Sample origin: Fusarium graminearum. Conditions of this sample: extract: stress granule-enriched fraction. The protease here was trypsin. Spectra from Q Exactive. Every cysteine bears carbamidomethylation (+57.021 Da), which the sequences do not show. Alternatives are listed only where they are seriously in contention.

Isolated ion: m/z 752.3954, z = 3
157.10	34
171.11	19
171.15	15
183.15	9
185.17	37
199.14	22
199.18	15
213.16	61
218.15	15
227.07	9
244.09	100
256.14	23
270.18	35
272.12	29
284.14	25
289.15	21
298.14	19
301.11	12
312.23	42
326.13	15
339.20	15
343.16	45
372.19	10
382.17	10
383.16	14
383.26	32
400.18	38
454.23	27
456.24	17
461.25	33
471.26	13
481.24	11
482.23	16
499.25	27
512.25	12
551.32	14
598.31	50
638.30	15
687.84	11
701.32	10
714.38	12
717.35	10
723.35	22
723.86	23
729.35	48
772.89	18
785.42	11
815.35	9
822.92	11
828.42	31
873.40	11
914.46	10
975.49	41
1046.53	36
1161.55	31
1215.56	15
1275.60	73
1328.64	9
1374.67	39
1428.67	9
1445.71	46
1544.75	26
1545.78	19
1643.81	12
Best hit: GVDQVIVVAVNDAFVMHGWAK
Assignment confidence: 99%
Mods: none
Calculated mass: 2254.1569 Da
Precursor error: +3.3 ppm
Bonds covered: 16 of 20
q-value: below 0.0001
Protein's organism: Gibberella zeae
Residues whose order the peaks leave open: G1-V2, I6-V7, G18-W19, A20-K21
Fragment assignments:
y2 218.15
y4 461.25
y5 598.31
y6 729.35
y7 828.42
y8 975.49
y9 1046.53
y10 1161.55
y11 1275.60
y11++ 638.30
y12 1374.67
y12++ 687.84
y13 1445.71
y13++ 723.35
y14++ 772.89
b2 157.10
b3 272.12
b4 400.18
b5 499.25
y13-NH3 1428.67
b4-H2O 382.17
b4-NH3 383.16
b5-H2O 481.24
b5-NH3 482.23
a4 372.19
a5 471.26
VA internal 171.11
VV-CO internal 171.15
VI-CO internal 185.17
VV internal 199.14
VI internal 213.16
DQ internal 244.09
VVA internal 270.18
NDA internal 301.11
VIV internal 312.23
VDQ internal 343.16
IVVA internal 383.26
DQVI internal 456.24
y13++ 13C 723.86